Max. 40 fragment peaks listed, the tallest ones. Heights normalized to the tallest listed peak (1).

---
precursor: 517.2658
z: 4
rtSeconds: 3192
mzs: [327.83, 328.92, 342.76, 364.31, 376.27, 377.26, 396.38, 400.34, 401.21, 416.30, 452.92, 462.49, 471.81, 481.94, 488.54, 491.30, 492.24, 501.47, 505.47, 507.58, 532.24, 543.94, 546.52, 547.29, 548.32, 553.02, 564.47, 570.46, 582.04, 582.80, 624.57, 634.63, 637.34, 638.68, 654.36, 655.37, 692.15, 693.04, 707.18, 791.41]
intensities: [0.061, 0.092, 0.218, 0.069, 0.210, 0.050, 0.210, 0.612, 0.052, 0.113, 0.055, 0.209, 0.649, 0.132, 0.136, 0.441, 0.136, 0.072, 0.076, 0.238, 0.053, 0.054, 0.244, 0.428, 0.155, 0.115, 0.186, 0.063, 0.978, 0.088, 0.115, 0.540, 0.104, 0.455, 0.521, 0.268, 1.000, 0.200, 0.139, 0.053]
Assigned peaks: y1 at 376.27 | y2 at 491.30 | y3 at 654.36 | y3^2+ at 327.83 | y4 at 791.41 | y4^2+ at 396.38 | y5^2+ at 452.92 | y6^2+ at 488.54 | y7^2+ at 553.02 | y8^2+ at 634.63 | y9^2+ at 692.15 | y10^3+ at 507.58 | b2 at 416.30 | b3 at 547.29 | b4^2+ at 342.76 | b5^2+ at 400.34 | b6^2+ at 481.94 | b7^2+ at 546.52 | b8^2+ at 582.04 | b9^2+ at 638.68 | b10^2+ at 707.18 | b10^3+ at 471.81 | b12^3+ at 564.47 | y3-NH3 at 637.34 | y7-H2O^2+ at 543.94 | y1 isotope at 377.26 | y2 isotope at 492.24 | b3 isotope at 548.32 | y3 isotope at 655.37
Top candidate: (tmt)-VSMHDYEALHYDK(tmt)
Confidence: secure
PTMs: a TMT 6/10/11-plex tag on the N-terminus and a TMT 6/10/11-plex tag on K13; Calculated monoisotopic mass: 2065.0345 Da; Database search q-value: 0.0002; Species: Homo sapiens; Order taken from the database: V1-S2

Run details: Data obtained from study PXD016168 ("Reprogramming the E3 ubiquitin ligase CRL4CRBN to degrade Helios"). The sample originates from Homo sapiens. The sample: run type: fraction series; strain: Jurkat; material: cells; health: T-cell acute lymphoblastic leukemia cell line; time: 4 hours; tmt channels: vehicle (DMSO) x3, ALV1 1 µM, ALV2 1 µM; fraction: 4. The peptides come from proteins digested with trypsin. Instrument used: Orbitrap Fusion Lumos. Fragmentation used: CID. Expect fragment mass errors of up to 0.5 m/z.